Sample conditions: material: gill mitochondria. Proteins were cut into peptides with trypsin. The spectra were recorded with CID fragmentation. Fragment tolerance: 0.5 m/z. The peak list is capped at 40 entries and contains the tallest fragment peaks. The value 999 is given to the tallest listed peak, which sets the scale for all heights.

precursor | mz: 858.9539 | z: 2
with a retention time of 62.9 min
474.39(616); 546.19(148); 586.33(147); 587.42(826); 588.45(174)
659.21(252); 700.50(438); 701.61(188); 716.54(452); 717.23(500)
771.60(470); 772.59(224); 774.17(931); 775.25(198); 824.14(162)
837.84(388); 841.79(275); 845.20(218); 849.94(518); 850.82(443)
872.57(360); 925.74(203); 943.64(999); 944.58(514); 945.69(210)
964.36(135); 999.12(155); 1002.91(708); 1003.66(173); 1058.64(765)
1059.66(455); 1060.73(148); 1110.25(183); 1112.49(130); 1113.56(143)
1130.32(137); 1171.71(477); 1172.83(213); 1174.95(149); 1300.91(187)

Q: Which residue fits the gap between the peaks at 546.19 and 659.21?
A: The step is 113.02; leucine or isoleucine (L/I) has residue mass 113.08 and matches it.

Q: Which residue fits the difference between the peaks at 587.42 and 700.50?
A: The spacing comes out at 113.08. That corresponds to leucine or isoleucine (L/I), residue mass 113.08.

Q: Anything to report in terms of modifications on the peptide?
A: None.

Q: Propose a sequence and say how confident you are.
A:
#1 AVDMELDATAILGNKR: 99%

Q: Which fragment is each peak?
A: 943.64 -> y9, 774.17 -> y14^2, 587.42 -> y5, 1058.64 -> y10, 474.39 -> y4, 849.94 -> precursor-H2O^2, 944.58 -> y9 iso1, 1171.71 -> y11, 771.60 -> y7, 1059.66 -> y10 iso1, 716.54 -> y13^2, 700.50 -> y6, 872.57 -> y8, 659.21 -> b6, 772.59 -> y7 iso1, 1172.83 -> y11 iso1, 701.61 -> y6 iso1, 1300.91 -> y12, 588.45 -> y5 iso1, 546.19 -> b5, 586.33 -> y11^2, 1112.49 -> b11-H2O

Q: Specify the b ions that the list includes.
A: b5 and b6.

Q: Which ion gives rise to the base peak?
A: The ion y9 gives the peak at m/z 943.64; it corresponds to the last 9 residues (ATAILGNKR), charge 1+.